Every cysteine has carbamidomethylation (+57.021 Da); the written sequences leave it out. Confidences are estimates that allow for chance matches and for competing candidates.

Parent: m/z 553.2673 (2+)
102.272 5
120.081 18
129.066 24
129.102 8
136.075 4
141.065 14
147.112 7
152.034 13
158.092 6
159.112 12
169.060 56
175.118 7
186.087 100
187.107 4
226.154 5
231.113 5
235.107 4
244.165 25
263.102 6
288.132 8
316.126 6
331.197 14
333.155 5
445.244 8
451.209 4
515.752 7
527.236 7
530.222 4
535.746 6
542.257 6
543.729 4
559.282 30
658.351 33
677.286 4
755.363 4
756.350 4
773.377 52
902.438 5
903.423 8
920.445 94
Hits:
  GQFDVNNSPK (99%)
Modified residues: none; Elemental formula: C47H72N14O17; Monoisotopic mass: 1104.5200 Da; Matched intensity: 81%; Bond coverage: 8 of 9; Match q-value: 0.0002; Protein's organism: Marchantia polymorpha; Residues whose order the peaks leave open: G1-Q2
Interpreted peaks: 147.112: y1 +K; 244.165: y2 +P; 331.197: y3 +S; 445.244: y4 +N; 559.282: y5 +N; 658.351: y6 +V; 773.377: y7 +D; 920.445: y8 +F; 186.087: b2 +GQ; 333.155: b3 +F; 129.102: y1-H2O; 226.154: y2-H2O; 542.257: y5-NH3; 755.363: y7-H2O; 756.350: y7-NH3; 902.438: y8-H2O; 903.423: y8-NH3; 515.752: y9-H2O 2+; 169.060: b2-NH3; 316.126: b3-NH3; 530.222: b5-NH3; 158.092: a2; 235.107: FD-CO internal; 263.102: FD internal; 120.081: immonium F

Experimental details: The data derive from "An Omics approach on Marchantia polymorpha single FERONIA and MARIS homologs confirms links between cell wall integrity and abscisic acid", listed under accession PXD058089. Biological source: Marchantia polymorpha. The sample: run type: fraction series; material: thallus with rhizoids; pooled conditions: Tak-1, Tak-2, Mpfer-1, Mpmri-1; extract: strong cation exchange fractionation; fraction: SCX fraction 5. For digestion, trypsin was used. Instrument = Q Exactive Plus; fragmentation = HCD.